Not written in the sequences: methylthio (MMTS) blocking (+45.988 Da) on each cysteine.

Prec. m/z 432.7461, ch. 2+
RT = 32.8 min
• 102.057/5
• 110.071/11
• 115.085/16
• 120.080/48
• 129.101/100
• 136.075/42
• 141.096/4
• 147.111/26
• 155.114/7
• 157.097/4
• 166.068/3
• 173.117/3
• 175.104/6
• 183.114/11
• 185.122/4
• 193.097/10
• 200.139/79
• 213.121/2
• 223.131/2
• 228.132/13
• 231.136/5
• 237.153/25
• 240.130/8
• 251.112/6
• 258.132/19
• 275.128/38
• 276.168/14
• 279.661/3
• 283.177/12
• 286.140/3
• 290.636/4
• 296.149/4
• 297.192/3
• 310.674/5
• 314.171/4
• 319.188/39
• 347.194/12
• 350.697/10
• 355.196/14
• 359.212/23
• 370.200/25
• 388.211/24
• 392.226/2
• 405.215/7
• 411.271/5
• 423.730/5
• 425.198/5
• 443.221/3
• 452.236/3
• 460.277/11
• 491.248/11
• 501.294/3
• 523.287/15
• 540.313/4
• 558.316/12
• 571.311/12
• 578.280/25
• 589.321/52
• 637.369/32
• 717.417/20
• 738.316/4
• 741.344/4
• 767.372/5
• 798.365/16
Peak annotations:
m/z 147.111: y1 +K
m/z 347.194: y3 +AE
m/z 460.277: y4 +L
m/z 589.321: y5 +E
m/z 717.417: y6 +K
m/z 359.212: y6++
m/z 276.168: b2 +FK
m/z 405.215: b3 +E
m/z 129.101: y1-H2O
m/z 571.311: y5-H2O
m/z 350.697: y6-NH3++
m/z 314.171: int ELA
m/z 102.057: Imm-E
m/z 120.080: Imm-F
Best candidate: FKELAEK - very likely
Monoisotopic mass: 863.4753 Da | Error: +2.7 ppm | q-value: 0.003 | Source protein: DUF148 domain-containing protein (HPBE_LOCUS19694, A0A183GC29) | Neutral mass: 863.478 Da | Stretches of unproven order: A5-E6

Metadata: The sample material stems from Heligmosomoides polygyrus bakeri. The study compares the excretory-secretory proteins of Heligmosomoides polygyrus bakeri fourth-stage larvae, males and females, that developed in mice with dextran sulphate sodium-induced colitis or in untreated control mice. Larvae were collected six days after infection, cultured by sex, and their secreted proteins identified by LC-MS/MS. Recorded for this sample: material: excretory-secretory products; time: L4 stage (6 days post infection). Proteins were digested with trypsin. Run on LTQ Orbitrap Elite.